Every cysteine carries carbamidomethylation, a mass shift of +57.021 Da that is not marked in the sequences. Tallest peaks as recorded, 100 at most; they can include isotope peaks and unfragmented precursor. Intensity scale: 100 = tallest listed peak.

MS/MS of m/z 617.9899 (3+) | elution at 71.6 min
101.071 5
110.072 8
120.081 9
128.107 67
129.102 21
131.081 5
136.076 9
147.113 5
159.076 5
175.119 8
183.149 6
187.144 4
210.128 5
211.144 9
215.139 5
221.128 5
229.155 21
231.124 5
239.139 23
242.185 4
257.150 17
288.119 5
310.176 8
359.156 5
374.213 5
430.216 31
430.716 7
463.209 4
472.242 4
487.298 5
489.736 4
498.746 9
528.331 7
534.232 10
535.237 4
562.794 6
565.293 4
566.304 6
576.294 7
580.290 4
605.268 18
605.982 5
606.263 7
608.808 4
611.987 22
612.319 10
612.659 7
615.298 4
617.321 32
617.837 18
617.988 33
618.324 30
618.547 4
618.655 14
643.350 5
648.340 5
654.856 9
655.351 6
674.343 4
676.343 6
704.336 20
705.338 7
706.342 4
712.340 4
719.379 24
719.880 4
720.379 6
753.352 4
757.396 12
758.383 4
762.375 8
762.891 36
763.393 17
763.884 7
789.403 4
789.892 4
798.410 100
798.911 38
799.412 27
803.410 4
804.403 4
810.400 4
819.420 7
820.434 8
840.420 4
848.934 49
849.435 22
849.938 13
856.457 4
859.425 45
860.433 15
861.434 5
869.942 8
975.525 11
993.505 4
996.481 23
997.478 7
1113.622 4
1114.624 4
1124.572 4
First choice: (+42.01)-ITASEALKHPWICQR (prob. 0.99)
Mods: acetylation on the N-terminus; Formula: C82H130N24O23S; Monoisotopic mass: 1850.9461 Da; Explained intensity: 70%; Bond coverage: 13 of 14; Protein match: Calcium/calmodulin-dependent protein kinase type II subunit delta (CAMK2D, Q13557); Location: 261-275; Protein's organism: Homo sapiens; Observed mass: 1850.948 Da
Ions assigned:
- 798.410: y13++
- 128.107: a1
- 848.934: y14++
- 859.425: y6
- 798.911: y13++ 13C
- 762.891: y12++
- 617.988: precursor+++
- 430.216: y6++
- 618.324: precursor+++ 13C
- 799.412: y13++ 13C2
- 719.379: y11++
- 239.139: b2-H2O
- 996.481: y7
- 611.987: precursor-H2O+++
- 849.435: y14++ 13C
- 229.155: a2
- 257.150: b2
- 763.393: y12++ 13C
- 860.433: y6 13C
- 618.655: precursor+++ 13C2
- 849.938: y14++ 13C2
- 975.525: b9-H2O
- 612.319: precursor-H2O+++ 13C
- 654.856: y10++
- 498.746: y7++
- 175.119: y1
- 310.176: b3-H2O
- 762.375: y5
- 110.072: immonium H
- 612.659: precursor-H2O+++ 13C2
- 576.294: y4
- 430.716: y6++ 13C
- 997.478: y7 13C
- 562.794: y8++
- 720.379: y11++ 13C2
- 288.119: ASE internal
- 861.434: y6 13C2
- 131.081: AS-CO internal
- 159.076: AS internal
- 359.156: ASEA internal
- 101.071: immonium Q
- 1124.572: y8
- 463.209: y3
- 789.892: y13-NH3++
- 840.420: y14-NH3++
- 242.185: LK internal
- 719.880: y11++ 13C
- 789.403: y13-H2O++
- 615.298: b6

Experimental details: Sampled organism(s): Homo sapiens. Recorded for this sample: material: cultured breast cancer cells; fraction: 01. Digestion enzyme: trypsin. Peptide fragmentation: HCD.